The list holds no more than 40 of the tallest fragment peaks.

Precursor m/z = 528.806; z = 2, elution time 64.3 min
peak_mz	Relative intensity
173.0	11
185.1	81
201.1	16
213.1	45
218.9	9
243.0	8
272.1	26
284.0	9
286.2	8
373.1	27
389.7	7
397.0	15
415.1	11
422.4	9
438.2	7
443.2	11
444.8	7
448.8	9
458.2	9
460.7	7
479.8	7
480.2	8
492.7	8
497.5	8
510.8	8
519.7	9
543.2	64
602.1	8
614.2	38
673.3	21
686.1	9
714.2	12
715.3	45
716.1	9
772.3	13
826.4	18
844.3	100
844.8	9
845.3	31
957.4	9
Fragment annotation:
  272.1 y2
  373.1 y3
  543.2 y5
  614.2 y6
  715.3 y7
  844.3 y8
  957.4 y9
  213.1 b2
  443.2 b4
  826.4 y8-H2O
  185.1 a2
  415.1 a4
  519.7 precursor-H2O^2
Candidate: VLETAGLTPR
Assignment confidence: very high, 99%
Elemental formula: C46H81N13O15; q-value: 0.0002; Precursor neutral mass: 1055.597 Da

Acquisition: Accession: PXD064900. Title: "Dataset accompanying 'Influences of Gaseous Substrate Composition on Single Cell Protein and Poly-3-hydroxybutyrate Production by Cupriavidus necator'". This sample is of Cupriavidus necator H16 origin. Conditions of this sample: strain: H16 (ATCC 17699); material: cell pellet; medium: defined minimal medium DSM 55 modified. Cleaved with trypsin. Acquisition instrument: Orbitrap Fusion Lumos. Fragments were measured at unit resolution, so match them within 0.5 m/z.